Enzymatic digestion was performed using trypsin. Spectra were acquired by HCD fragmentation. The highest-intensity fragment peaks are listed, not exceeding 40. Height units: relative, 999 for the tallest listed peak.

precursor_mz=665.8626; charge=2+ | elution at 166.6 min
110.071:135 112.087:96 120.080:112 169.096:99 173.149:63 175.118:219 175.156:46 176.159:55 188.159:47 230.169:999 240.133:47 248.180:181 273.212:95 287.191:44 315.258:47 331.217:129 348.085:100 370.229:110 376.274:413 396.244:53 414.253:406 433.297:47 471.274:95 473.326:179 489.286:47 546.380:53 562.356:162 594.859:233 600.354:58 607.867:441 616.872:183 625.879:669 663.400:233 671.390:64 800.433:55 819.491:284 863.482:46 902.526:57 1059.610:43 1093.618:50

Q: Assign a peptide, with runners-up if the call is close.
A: [TMT6plex]-TT[Phospho]GVTWK[TMT6plex] (0.98)

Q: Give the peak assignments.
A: {"tag ion": 230.17, "b1": 331.22, "y1": 376.27, "b2-H3PO4": 414.25, "b3-H3PO4": 471.27, "y2": 562.36, "parent-H3PO4++": 616.87, "y3": 663.40, "b5-H3PO4": 671.39, "y5": 819.49, "y6-H3PO4": 902.53}

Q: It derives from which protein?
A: Uncharacterized protein (CHLRE_01g017650v5, A0A2K3E5X9), residues 136 to 142.

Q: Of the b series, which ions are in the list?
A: b1.

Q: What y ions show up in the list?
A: y1, y2, y3 and y5.

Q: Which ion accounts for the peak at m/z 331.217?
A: The ion b1 gives the peak at m/z 331.217; it corresponds to the first residue (T), charge 1+.